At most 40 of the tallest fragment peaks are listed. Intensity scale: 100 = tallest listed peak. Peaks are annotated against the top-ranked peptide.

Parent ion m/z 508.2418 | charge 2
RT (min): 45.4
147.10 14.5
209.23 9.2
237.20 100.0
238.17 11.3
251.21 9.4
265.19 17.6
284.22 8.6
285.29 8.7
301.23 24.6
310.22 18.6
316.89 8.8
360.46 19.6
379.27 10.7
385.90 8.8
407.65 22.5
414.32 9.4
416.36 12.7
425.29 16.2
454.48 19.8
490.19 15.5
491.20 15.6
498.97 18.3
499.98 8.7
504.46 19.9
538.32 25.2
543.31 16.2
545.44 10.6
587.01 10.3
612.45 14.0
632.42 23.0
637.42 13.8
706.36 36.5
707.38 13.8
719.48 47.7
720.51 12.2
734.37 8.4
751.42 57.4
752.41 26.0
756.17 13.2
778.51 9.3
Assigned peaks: y1 (147.10); a2 (237.20); b2 (265.19); y2 (310.22); b3 (379.27); y3 (425.29); y4 (538.32); y5 (637.42); b6 (706.36); b6 M+1 (707.38); y6-NH3 (734.37); y6 (751.42); y6 M+1 (752.41)
Proposed peptide: TYNVLDM(diox)K [90%]
Mods: dioxidation on M7; Elemental formula: C43H70N10O16S; Intensity explained: 47%; Bonds covered: 6 of 7; Measured neutral mass: 1014.469 Da

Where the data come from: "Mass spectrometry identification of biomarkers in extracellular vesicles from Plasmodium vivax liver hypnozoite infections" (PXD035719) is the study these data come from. Sample conditions: material: plasma extracellular vesicles. enzyme=trypsin. Spectra from Orbitrap Fusion Lumos, fragmentation method HCD. Low-resolution MS/MS; allow 0.5 m/z on fragment masses.